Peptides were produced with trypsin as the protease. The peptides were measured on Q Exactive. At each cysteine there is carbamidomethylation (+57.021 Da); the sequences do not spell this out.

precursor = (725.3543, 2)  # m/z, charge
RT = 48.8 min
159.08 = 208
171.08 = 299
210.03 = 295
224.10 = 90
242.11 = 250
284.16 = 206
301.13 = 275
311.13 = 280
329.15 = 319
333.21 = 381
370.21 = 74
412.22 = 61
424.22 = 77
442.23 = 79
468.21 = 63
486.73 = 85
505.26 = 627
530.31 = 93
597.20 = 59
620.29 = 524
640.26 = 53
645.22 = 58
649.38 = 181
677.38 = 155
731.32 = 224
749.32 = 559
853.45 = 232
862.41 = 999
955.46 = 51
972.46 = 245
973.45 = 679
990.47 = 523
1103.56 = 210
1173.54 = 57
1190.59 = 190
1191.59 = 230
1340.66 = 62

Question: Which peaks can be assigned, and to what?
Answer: y3 333.21; y5 505.26; y6 620.29; y7 749.32; y8 862.41; y9 990.47; y10 1103.56; y11 1190.59; b2 159.08; y7-H2O 731.32; y9-H2O 972.46; y9-NH3 973.45; y9-H2O^2 486.73; b3-H2O 242.11; b4-H2O 329.15; b5-H2O 442.23; y11 isotope 1191.59

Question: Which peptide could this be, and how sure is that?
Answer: ASTSLQLEN(+0.98)GDSVK, 99%

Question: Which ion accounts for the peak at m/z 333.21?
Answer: m/z 333.21: y3, the last 3 residues (SVK), charge 1+.